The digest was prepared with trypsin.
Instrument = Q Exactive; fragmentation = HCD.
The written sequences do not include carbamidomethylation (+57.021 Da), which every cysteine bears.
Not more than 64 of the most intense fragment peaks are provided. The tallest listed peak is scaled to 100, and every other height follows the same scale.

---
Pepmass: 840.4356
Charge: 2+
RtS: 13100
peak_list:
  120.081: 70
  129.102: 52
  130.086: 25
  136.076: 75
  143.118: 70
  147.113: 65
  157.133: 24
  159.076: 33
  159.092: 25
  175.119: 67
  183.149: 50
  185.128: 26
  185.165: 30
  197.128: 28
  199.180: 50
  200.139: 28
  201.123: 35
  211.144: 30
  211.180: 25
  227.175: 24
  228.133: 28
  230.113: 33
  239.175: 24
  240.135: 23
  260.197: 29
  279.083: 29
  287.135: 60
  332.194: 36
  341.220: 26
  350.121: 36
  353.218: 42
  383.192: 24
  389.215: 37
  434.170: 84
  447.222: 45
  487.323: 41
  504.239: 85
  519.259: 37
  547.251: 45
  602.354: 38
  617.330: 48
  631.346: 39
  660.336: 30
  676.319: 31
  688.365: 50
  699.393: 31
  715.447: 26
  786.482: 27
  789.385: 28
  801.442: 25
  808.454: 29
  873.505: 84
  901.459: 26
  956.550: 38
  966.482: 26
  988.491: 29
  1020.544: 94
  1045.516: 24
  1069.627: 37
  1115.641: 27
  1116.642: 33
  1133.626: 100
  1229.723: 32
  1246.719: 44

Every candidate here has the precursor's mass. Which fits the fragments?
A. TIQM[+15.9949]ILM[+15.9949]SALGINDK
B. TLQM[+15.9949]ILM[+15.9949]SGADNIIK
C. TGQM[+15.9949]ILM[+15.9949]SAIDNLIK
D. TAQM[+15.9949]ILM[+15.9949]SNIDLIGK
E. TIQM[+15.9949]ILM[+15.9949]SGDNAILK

C, peptide TGQM[+15.9949]ILM[+15.9949]SAIDNLIK. b and y ions matched to peaks: 1 for A, 4 for B, 15 for C, 1 for D and 2 for E.

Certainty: 0.99
Fragment annotation: y1 147.113; y2 260.197; y4 487.323; y5 602.354; y6 715.447; y7 786.482; y8 873.505; y9 1020.544; y10 1133.626; y11 1246.719; b2 159.076; b3 287.135; b4 434.170; b5 547.251; b6 660.336; y1-H2O 129.102; y1-NH3 130.086; y10-CH4SO 1069.627; y12-H2O 2+ 688.365; a5 519.259; internal NLI 341.220